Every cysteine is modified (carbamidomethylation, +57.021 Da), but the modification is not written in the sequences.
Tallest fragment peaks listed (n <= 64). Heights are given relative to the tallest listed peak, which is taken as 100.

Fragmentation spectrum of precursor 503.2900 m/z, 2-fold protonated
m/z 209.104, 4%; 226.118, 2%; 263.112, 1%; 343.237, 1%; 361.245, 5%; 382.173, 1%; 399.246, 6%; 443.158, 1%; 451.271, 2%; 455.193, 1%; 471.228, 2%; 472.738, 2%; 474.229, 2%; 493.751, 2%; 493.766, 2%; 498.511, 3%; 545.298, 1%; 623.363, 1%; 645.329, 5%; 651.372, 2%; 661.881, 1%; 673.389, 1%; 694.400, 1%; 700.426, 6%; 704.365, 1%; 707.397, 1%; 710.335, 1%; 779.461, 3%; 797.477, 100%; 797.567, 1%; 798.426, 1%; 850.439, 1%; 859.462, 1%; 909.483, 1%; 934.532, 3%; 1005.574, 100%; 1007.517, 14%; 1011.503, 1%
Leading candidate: AHPPELK[hydroxyisobutyryl]K
Certainty: 0.90
Modified residues: hydroxyisobutyrylation on K7
Chemical formula: C46H76N12O13
Monoisotopic mass: 1004.5655 Da
Cleavages seen: 5 of 7
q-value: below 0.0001
Source protein: Small nuclear ribonucleoprotein G (Snrpg, P62309)
Protein positions: 4-11
Taxon: Mus musculus
Interpreted peaks:
b2 209.104
y2-H2O 343.237
y2 361.245
y6^2+ 399.246
b6 645.329
internal PPELK[hydroxyisobutyryl] 651.372
y5 700.426
y6-H2O 779.461
y6 797.477
b7 859.462
y7 934.532
precursor 1005.574

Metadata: Taxon: Mus musculus. Digested with trypsin. Data were collected on timsTOF Pro. The peak lists were processed by MaxQuant, which moves fragments of known charge to their 1+ m/z.